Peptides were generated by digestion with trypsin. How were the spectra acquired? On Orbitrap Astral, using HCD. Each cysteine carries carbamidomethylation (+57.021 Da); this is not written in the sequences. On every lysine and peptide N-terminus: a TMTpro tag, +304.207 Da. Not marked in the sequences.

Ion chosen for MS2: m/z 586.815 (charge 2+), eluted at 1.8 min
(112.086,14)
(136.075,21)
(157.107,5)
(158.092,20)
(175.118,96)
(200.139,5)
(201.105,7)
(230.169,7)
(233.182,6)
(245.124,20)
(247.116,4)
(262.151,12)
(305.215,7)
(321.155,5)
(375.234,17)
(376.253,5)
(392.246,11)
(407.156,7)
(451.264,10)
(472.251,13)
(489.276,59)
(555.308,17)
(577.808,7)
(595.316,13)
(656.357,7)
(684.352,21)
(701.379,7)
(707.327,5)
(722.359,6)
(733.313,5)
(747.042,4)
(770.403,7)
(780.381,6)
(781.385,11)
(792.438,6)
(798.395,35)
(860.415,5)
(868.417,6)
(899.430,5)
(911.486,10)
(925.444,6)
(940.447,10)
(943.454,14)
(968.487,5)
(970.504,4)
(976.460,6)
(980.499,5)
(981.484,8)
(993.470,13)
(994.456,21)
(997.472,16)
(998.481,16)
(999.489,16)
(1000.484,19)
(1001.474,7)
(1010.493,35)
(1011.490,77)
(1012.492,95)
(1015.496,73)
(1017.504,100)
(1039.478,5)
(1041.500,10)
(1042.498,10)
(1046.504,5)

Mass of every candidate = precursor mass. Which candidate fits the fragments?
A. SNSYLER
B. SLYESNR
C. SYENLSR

Answer: C
b and y ions that find a matching peak: 3 for A, 3 for B and 10 for C.

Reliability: 99%
Peak annotations: {"112.086": "immonium R-NH3", "136.075": "immonium Y", "157.107": "y1-H2O", "158.092": "y1-NH3", "175.118": "y1", "245.124": "y2-NH3", "262.151": "y2", "305.215": "whole tag", "375.234": "y3", "392.246": "b1", "407.156": "internal YEN", "472.251": "y4-NH3", "489.276": "y4", "555.308": "b2", "577.808": "p-H2O++", "656.357": "a3", "684.352": "b3", "770.403": "a4", "780.381": "b4-H2O", "781.385": "y6", "798.395": "b4", "911.486": "b5", "980.499": "b6-H2O", "981.484": "b6-NH3"}